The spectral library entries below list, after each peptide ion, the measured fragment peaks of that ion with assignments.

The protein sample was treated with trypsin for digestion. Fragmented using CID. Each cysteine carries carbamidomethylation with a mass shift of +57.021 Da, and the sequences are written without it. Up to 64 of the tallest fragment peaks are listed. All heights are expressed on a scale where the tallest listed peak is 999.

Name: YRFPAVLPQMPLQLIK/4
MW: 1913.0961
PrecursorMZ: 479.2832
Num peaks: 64
59.049 61
70.065 714 immonium P
72.080 476 immonium V
84.044 79 immonium Q-17
84.081 161 immonium K-17
86.096 999 immonium L/I
87.044 53
89.059 238
101.069 52 immonium Q
104.052 286 immonium M
107.048 64
115.086 96
120.081 146 immonium F
130.085 61 y1-17
133.086 193
177.111 93
226.120 137 int(PQ)
265.165 55
268.651 73
282.650 143 b4^2+
283.174 150
304.167 51
318.172 47 b5^2+
318.667 52
320.169 115 b2
348.171 73
350.711 47
351.201 79
353.705 53
356.239 56 y6^2+
368.204 54
385.084 53
408.822 52
413.078 48
424.243 94 b7^2+
429.217 47
439.242 46 a3
449.165 71
449.533 46
449.867 119
467.239 413 b3
470.334 47
471.184 48
471.954 55
475.226 52
481.552 61
489.318 47
493.232 66
501.338 46 y4
534.818 65
536.800 56 b9^2+
546.296 65
554.285 74
561.274 133
581.307 49
617.319 46 b5-18
617.811 60
618.822 91
635.327 342 b5
667.348 63
668.353 67
711.476 209 y6
734.397 497 b6
847.479 113 b7
Probability: 0.99